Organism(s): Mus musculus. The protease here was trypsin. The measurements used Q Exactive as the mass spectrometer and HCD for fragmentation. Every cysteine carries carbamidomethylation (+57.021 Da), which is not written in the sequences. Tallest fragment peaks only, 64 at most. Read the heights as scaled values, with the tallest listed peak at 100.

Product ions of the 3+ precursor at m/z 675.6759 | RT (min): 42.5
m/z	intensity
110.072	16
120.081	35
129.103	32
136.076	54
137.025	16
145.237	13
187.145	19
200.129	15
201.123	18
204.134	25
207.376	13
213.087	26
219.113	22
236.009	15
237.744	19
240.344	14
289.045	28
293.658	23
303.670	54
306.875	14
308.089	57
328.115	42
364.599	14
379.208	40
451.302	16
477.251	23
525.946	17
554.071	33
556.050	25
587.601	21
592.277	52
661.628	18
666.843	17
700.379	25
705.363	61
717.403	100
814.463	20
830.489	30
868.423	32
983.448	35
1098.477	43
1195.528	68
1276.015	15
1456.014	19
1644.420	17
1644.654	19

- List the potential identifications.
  {"QLHPQLLPDDYLDCLGK": "99%"}

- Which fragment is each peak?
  {"110.072": "immonium H", "129.103": "y1-18", "136.076": "immonium Y", "204.134": "y2", "213.087": "int(PD)", "293.658": "b5-18^2", "328.115": "int(PDD)", "379.208": "b3", "477.251": "y4", "592.277": "y5", "700.379": "b6-17", "705.363": "y6", "717.403": "b6", "830.489": "b7", "868.423": "y7", "983.448": "y8", "1098.477": "y9", "1195.528": "y10"}

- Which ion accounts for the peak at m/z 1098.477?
  The m/z 1098.477 peak is y9, meaning the last 9 residues (DDYLDCLGK), charge 1+.

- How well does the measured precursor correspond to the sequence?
  Taking 675.6752 as the calculated m/z, the error equals +1.1 ppm.

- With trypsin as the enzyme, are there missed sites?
  Zero.